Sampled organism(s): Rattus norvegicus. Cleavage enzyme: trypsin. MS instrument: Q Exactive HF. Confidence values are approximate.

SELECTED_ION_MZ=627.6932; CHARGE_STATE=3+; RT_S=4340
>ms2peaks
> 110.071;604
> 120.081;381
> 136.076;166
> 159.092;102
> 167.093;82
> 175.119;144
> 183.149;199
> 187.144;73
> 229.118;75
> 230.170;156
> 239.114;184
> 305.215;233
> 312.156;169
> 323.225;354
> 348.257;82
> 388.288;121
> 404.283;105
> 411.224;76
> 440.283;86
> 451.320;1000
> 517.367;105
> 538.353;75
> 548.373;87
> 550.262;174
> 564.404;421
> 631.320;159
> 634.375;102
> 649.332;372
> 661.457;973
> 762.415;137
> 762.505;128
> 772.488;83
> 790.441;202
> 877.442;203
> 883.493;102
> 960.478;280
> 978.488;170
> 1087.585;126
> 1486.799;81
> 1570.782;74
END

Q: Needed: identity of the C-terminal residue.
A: Residue: lysine (K).

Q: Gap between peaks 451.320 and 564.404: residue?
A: Spacing 113.084 -> leucine or isoleucine (L/I), residue mass 113.084.

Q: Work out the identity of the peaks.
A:
- y1 +K[+304.2071], 451.320
- y2 +L, 564.404
- y3 +P, 661.457
- b2 +HT, 239.114
- b5 +PDV, 550.262
- b6 +V, 649.332
- b7 +L, 762.415
- b8 +D, 877.442
- b9 +T, 978.488
- y4-H2O, 772.488
- b6-H2O, 631.320
- b9-H2O, 960.478
- int(LD), 229.118
- int(PDV), 312.156
- int(PDVV), 411.224
- immonium H, 110.071
- tag ion, 305.215

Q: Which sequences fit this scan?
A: HTPDVVLDTLEPLK[+304.2071], very strong, 99%

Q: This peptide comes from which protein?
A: SLIT-ROBO Rho GTPase-activating protein 2 (Srgap2, D4A208), residues 968 to 981; it is shared, with other genes numbering 1.

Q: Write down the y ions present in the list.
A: y1, y2 and y3.

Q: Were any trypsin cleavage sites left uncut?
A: None present.